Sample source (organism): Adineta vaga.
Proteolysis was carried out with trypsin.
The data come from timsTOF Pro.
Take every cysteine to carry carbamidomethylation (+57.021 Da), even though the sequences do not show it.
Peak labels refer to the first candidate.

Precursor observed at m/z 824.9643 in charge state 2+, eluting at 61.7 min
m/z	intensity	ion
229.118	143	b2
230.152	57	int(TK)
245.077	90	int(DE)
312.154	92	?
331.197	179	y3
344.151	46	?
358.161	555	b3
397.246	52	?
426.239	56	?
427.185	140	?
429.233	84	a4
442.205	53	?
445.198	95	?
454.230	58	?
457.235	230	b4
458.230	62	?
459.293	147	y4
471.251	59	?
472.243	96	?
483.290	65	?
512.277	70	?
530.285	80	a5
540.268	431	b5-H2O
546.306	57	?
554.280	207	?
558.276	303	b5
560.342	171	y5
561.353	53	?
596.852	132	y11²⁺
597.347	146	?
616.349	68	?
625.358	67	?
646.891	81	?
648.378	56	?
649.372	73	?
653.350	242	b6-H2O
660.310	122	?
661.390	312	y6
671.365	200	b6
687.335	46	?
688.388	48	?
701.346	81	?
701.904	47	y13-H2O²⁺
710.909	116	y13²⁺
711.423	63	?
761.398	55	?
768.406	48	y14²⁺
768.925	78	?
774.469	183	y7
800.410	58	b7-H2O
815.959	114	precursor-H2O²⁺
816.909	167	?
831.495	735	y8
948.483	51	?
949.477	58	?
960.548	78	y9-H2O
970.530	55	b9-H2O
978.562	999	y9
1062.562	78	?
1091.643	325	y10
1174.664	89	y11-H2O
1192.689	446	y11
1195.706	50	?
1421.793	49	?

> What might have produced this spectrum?
1) LDEVTIFGLTTKPSK (0.99)

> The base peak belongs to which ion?
Assignment for m/z 978.562: y9, i.e. the last 9 residues (FGLTTKPSK), charge 1+.